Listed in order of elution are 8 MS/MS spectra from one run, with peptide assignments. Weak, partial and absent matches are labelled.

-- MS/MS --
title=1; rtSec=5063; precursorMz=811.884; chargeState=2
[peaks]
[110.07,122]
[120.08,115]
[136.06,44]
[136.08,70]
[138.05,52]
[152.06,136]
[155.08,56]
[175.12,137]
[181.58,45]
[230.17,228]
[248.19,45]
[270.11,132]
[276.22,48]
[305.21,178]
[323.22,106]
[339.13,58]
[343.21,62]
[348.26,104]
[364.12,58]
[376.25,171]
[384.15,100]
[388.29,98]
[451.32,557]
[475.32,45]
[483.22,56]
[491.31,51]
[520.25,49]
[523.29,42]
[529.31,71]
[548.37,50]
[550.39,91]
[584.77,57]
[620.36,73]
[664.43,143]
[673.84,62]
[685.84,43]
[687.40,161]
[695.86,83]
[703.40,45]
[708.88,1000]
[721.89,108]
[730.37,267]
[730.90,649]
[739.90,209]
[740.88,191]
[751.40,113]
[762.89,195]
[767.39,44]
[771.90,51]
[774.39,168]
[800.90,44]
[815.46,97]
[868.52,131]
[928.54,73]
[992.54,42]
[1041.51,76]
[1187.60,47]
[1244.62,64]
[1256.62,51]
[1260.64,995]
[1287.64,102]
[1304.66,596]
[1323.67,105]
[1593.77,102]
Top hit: [+304.2071]-AM[+15.9949]LDQLMGTS[+79.9663]R - 0.55; [+304.2071]-AM[+15.9949]LDQLMGT[+79.9663]SR - 0.35
These differ only in where the modification sits.
Annotated peaks (top candidate):
* 175.12 = y1
* 305.21 = intact tag
* 348.26 = a1
* 376.25 = b1
* 523.29 = b2
* 687.40 = b4-CH4SO
* 751.40 = b4
* 762.89 = p-H3PO4++
* 774.39 = y7-H3PO4
* 815.46 = b5-CH4SO
* 928.54 = b6-CH4SO
* 992.54 = b6

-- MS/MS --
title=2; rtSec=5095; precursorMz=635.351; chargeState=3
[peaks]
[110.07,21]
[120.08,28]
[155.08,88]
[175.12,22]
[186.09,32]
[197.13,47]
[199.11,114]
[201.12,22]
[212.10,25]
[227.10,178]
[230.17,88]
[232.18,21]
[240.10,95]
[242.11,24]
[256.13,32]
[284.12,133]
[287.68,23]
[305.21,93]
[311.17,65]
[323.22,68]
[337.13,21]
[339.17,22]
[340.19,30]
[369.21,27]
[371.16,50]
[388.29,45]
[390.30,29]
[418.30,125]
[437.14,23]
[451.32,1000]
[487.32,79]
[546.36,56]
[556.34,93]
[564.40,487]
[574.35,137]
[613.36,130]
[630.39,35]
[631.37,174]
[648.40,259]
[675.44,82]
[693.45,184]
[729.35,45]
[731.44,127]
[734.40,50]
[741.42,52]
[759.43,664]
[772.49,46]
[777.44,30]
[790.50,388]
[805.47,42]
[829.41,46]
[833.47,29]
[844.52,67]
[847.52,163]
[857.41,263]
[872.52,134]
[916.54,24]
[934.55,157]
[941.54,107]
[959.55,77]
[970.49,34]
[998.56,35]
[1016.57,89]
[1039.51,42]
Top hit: [+304.2071]-LS[+79.9663]SGQISGPEIK[+304.2071] - 0.75; [+304.2071]-LSS[+79.9663]GQISGPEIK[+304.2071] - 0.25
These differ only in where the modification sits.
Annotated peaks (top candidate):
* 155.08 = internal GP
* 186.09 = internal GQ
* 199.11 = internal PE-CO
* 201.12 = internal IS
* 227.10 = internal PE
* 242.11 = internal SGP
* 284.12 = internal GPE
* 305.21 = intact tag
* 340.19 = internal PEI
* 371.16 = internal SGPE
* 390.30 = a1
* 418.30 = b1
* 451.32 = y1
* 487.32 = b2-H3PO4
* 564.40 = y2
* 574.35 = b3-H3PO4
* 631.37 = b4-H3PO4
* 675.44 = y3-H2O
* 693.45 = y3
* 729.35 = b4
* 759.43 = b5-H3PO4
* 772.49 = y4-H2O
* 790.50 = y4
* 829.41 = a5
* 847.52 = y5
* 857.41 = b5
* 872.52 = b6-H3PO4
* 916.54 = y6-H2O
* 934.55 = y6
* 959.55 = b7-H3PO4
* 970.49 = b6
* 1016.57 = b8-H3PO4
* 1039.51 = b7-H2O

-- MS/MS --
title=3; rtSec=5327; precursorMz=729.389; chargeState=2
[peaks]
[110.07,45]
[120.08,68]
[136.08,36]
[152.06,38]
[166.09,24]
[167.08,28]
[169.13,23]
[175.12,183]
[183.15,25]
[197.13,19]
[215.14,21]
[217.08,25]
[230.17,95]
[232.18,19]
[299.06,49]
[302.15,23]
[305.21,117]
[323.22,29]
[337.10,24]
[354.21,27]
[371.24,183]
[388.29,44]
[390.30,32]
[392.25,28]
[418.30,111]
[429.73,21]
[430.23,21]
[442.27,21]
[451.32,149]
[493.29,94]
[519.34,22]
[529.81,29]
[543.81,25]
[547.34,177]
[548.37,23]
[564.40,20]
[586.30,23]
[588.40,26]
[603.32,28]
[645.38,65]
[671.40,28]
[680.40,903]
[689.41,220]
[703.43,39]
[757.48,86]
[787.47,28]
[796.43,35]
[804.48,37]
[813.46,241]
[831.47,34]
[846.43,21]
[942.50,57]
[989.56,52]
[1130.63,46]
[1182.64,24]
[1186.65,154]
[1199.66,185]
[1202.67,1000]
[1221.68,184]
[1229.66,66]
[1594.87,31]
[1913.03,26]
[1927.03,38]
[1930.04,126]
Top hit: [+304.2071]-LEPLYS[+79.9663]PVR - 0.98
Monoisotopic mass: 1456.7652 Da
Intensity explained: 39%
Annotated peaks:
* 136.08 = immonium Y
* 175.12 = y1
* 305.21 = intact tag
* 354.21 = y3-NH3
* 371.24 = y3
* 390.30 = a1
* 418.30 = b1
* 519.34 = a2
* 547.34 = b2
* 603.32 = y5-H3PO4
* 680.40 = p-H3PO4++
* 757.48 = b4
* 813.46 = y7-H3PO4
* 942.50 = y8-H3PO4
* 989.56 = b6-H3PO4

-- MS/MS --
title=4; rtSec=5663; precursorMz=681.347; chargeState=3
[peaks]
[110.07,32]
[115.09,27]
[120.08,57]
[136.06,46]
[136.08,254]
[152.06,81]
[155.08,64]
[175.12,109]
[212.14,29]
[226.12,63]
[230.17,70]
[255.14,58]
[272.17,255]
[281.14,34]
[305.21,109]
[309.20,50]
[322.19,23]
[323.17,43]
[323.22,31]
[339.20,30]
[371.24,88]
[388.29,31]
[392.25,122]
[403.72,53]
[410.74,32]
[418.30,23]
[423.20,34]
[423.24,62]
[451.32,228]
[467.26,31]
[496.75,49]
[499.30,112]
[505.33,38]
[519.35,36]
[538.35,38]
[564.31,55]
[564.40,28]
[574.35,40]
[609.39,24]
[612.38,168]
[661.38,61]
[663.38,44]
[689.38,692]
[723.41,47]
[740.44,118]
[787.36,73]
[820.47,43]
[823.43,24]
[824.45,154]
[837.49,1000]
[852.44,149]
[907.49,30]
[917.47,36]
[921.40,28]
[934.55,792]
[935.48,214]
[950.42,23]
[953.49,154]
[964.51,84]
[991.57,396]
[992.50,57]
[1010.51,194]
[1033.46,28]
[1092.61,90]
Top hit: [+304.2071]-SLS[+79.9663]DYTGPPQLQVPR - 0.99
Monoisotopic mass: 2041.0206 Da
Intensity explained: 76%
Annotated peaks:
* 136.08 = immonium Y
* 155.08 = internal GP
* 175.12 = y1
* 226.12 = internal PQ
* 255.14 = y2-NH3
* 272.17 = y2
* 305.21 = intact tag
* 323.17 = internal PPQ
* 339.20 = internal PQL
* 371.24 = y3
* 392.25 = b1
* 410.74 = y7-NH3++
* 467.26 = internal PQLQ
* 499.30 = y4
* 505.33 = b2
* 564.31 = internal PPQLQ
* 574.35 = b3-H3PO4
* 612.38 = y5
* 663.38 = internal PPQLQV
* 689.38 = b4-H3PO4
* 723.41 = y6-NH3
* 740.44 = y6
* 787.36 = b4
* 820.47 = y7-NH3
* 837.49 = y7
* 852.44 = b5-H3PO4
* 934.55 = y8
* 950.42 = b5
* 953.49 = b6-H3PO4
* 991.57 = y9
* 1010.51 = b7-H3PO4
* 1033.46 = b6-H2O
* 1092.61 = y10

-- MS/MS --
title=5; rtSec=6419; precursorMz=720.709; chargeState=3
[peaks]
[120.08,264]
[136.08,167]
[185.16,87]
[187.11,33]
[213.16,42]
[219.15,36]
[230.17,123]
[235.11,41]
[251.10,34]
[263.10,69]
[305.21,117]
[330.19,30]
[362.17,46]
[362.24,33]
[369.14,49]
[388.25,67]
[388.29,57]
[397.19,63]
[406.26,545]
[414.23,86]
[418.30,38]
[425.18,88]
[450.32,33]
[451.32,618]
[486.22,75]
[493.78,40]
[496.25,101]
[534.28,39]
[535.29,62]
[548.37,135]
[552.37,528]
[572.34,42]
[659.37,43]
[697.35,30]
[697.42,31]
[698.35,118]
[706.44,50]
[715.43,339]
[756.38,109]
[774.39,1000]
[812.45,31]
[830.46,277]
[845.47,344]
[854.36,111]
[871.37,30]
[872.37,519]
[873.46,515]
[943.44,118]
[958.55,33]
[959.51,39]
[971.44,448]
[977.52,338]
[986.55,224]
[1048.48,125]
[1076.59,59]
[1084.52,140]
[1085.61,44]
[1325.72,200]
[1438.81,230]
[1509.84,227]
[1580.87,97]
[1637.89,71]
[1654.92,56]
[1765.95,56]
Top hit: [+304.2071]-TPS[+79.9663]SDVLVFDYTK[+304.2071] - 0.90; [+304.2071]-TPSS[+79.9663]DVLVFDYTK[+304.2071] - 0.10
These differ only in where the modification sits.
Monoisotopic mass: 2159.1048 Da
Intensity explained: 70%
Annotated peaks (top candidate):
* 120.08 = immonium F
* 136.08 = immonium Y
* 185.16 = internal VL-CO
* 213.16 = internal VL
* 235.11 = internal FD-CO
* 263.10 = internal FD
* 305.21 = intact tag
* 362.17 = internal VFD
* 406.26 = b1
* 451.32 = y1
* 552.37 = y2
* 572.34 = b3-H3PO4
* 659.37 = b4-H3PO4
* 697.42 = y3-H2O
* 715.43 = y3
* 774.39 = b5-H3PO4
* 812.45 = y4-H2O
* 830.46 = y4
* 854.36 = b5-H2O
* 872.37 = b5
* 873.46 = b6-H3PO4
* 943.44 = a6
* 959.51 = y5-H2O
* 971.44 = b6
* 977.52 = y5
* 986.55 = b7-H3PO4
* 1076.59 = y6
* 1084.52 = b7
* 1085.61 = b8-H3PO4

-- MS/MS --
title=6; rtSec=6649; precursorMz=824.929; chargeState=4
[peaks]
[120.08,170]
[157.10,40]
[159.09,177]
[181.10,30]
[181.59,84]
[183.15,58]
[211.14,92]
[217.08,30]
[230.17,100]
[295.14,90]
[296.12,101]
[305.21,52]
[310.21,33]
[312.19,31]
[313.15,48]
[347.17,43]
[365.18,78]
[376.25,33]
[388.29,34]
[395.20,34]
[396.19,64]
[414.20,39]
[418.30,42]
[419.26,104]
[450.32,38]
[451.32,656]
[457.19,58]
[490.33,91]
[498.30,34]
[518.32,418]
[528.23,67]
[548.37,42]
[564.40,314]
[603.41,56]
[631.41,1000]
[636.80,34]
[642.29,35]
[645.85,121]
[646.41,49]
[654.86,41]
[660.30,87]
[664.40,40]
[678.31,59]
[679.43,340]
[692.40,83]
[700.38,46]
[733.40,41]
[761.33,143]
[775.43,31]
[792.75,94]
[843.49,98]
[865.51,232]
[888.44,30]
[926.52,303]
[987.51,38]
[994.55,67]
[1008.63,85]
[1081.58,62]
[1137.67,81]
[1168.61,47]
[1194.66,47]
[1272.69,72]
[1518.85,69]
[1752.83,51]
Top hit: [+304.2071]-NVIPDT[+79.9663]PPSTPLVPSQTSSEWDIK[+304.2071] - 0.90; [+304.2071]-NVIPDTPPST[+79.9663]PLVPSQTSSEWDIK[+304.2071] - 0.05
These differ only in where the modification sits.
Monoisotopic mass: 3295.6874 Da
Intensity explained: 65%
Annotated peaks (top candidate):
* 159.09 = immonium W
* 183.15 = internal IP-CO
* 211.14 = internal IP
* 217.08 = internal SE
* 295.14 = internal PSQ-H2O
* 305.21 = intact tag
* 310.21 = internal VIP
* 312.19 = internal TPL
* 313.15 = internal PSQ
* 414.20 = internal PSQT
* 419.26 = b1
* 451.32 = y1
* 490.33 = a2
* 518.32 = b2
* 564.40 = y2
* 603.41 = a3
* 631.41 = b3
* 679.43 = y3
* 843.49 = b5
* 865.51 = y4
* 926.52 = b6-H3PO4
* 994.55 = y5
* 1081.58 = y6
* 1168.61 = y7
* 1518.85 = b12-H3PO4

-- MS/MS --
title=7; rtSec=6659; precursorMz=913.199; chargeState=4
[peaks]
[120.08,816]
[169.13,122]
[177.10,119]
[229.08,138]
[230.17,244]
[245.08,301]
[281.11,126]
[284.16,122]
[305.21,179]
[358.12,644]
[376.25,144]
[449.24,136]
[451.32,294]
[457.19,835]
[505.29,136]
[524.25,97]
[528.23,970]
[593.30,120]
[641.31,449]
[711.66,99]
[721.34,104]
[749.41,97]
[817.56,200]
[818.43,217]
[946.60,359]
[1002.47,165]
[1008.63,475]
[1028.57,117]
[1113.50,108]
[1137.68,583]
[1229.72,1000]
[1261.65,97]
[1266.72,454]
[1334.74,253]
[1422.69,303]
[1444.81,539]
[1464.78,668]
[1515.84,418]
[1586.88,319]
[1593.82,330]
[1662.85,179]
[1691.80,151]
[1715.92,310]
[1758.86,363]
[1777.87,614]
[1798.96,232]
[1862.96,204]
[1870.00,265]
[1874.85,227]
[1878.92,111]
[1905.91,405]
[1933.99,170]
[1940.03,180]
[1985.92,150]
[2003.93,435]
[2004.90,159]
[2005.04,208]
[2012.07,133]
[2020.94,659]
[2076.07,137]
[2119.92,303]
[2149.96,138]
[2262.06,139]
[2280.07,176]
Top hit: [+42.0106]-ADEVALALQAAGS[+79.9663]PSAAAAM[+15.9949]EAASQPADEPLRK[+304.2071] - 0.75; [+42.0106]-ADEVALALQAAGSPS[+79.9663]AAAAM[+15.9949]EAASQPADEPLRK[+304.2071] - 0.20
These differ only in where the modification sits.
Annotated peaks (top candidate):
* 229.08 = b2
* 305.21 = intact tag
* 358.12 = b3
* 451.32 = y1
* 457.19 = b4
* 528.23 = b5
* 641.31 = b6
* 817.56 = y4
* 946.60 = y5
* 1229.72 = y8
* 1444.81 = y10
* 1515.84 = y11
* 1586.88 = y12
* 1715.92 = y13
* 1798.96 = y14-CH4SO
* 1862.96 = y14
* 1870.00 = y15-CH4SO
* 1933.99 = y15
* 2005.04 = y16
* 2012.07 = y17-CH4SO
* 2076.07 = y17

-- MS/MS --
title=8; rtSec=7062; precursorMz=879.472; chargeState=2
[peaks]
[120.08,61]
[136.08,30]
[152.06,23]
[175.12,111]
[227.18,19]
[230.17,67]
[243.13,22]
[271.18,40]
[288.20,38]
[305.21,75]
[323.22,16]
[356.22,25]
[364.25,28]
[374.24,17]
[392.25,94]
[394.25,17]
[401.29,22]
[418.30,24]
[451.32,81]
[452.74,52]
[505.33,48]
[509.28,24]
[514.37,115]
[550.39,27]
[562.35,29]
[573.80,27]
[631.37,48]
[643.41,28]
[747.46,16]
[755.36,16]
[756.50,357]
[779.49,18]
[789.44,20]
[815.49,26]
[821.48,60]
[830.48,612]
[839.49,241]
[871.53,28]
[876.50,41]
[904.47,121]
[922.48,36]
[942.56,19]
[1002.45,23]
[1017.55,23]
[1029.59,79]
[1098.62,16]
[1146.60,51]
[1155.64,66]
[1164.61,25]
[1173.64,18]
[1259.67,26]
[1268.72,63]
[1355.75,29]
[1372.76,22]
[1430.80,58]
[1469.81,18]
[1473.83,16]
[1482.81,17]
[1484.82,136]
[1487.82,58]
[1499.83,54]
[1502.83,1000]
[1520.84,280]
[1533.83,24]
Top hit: [+304.2071]-SLGS[+79.9663]SADLELLLR - 0.98
Monoisotopic mass: 1756.9297 Da
Intensity explained: 46%
Annotated peaks:
* 175.12 = y1
* 227.18 = internal LL
* 243.13 = internal LE
* 271.18 = y2-NH3
* 288.20 = y2
* 305.21 = intact tag
* 356.22 = internal LEL
* 364.25 = a1
* 392.25 = b1
* 401.29 = y3
* 505.33 = b2
* 514.37 = y4
* 562.35 = b3
* 631.37 = b4-H3PO4
* 643.41 = y5
* 756.50 = y6
* 789.44 = b6-H3PO4
* 830.48 = p-H3PO4++
* 871.53 = y7
* 904.47 = b7-H3PO4
* 942.56 = y8
* 1002.45 = b7
* 1017.55 = b8-H3PO4
* 1029.59 = y9
* 1098.62 = y10-H3PO4
* 1146.60 = b9-H3PO4
* 1155.64 = y11-H3PO4
* 1259.67 = b10-H3PO4
* 1268.72 = y12-H3PO4
* 1372.76 = b11-H3PO4

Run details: Origin (species): Mus musculus. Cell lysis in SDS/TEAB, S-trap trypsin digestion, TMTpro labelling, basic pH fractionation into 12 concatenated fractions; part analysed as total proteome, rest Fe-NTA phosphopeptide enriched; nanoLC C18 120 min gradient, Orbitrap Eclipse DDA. Experimental condition: material: chondrocytes; extract: phosphopeptide enriched (Fe-NTA); fraction: 10. Enzymatic digestion was performed using trypsin.